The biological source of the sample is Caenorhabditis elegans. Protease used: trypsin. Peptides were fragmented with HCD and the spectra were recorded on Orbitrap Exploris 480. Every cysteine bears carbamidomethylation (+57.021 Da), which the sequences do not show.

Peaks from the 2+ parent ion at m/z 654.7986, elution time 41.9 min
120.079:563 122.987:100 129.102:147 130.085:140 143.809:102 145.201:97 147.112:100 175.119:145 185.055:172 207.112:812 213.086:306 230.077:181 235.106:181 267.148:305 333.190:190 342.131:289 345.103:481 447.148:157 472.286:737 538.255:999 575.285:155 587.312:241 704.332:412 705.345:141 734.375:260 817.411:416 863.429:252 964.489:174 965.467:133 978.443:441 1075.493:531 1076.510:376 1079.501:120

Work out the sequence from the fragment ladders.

The precursor sits at m/z 654.7986 with charge 2+, so the neutral mass is 1307.583 Da.

The y ladder begins at 19.018 (water plus a proton) and is read from the C-terminus:
y1 147.112: +128.094 = K
y2 333.190: +186.078 = W
y4 575.285: +242.095 = a gap that may be N + Q (this step gives no order)
y5 704.332: +129.047 = E
y6 817.411: +113.079 = L/I
y7 964.489: +147.078 = F
y8 1079.501: +115.012 = D
MH+ exceeds the last y ion by 229.09, corresponding to a gap that may be D + N, or Q + T (this step gives no order)

b ladder (N-terminus first), start = proton (1.007):
b2 230.077: +229.070 = a gap that may be D + N (this step gives no order)
b3 345.103: +115.026 = D

Partial sequence: <229.070>DFLE<242.095>WK. L is written for L/I.

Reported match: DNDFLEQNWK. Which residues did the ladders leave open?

229.070 Da is DN, whose residues add up to 229.070.
242.095 Da is QN, whose residues add up to 242.102.
The whole peptide comes to 1307.578 Da, against 1307.583 measured.

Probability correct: 99%
Labelled peaks: F immonium = 120.079, y1-H2O = 129.102, y1-NH3 = 130.085, y1 = 147.112, b2 = 230.077, y2 = 333.190, b3 = 345.103, y4 = 575.285, y5 = 704.332, y6 = 817.411, y7 = 964.489, y8 = 1079.501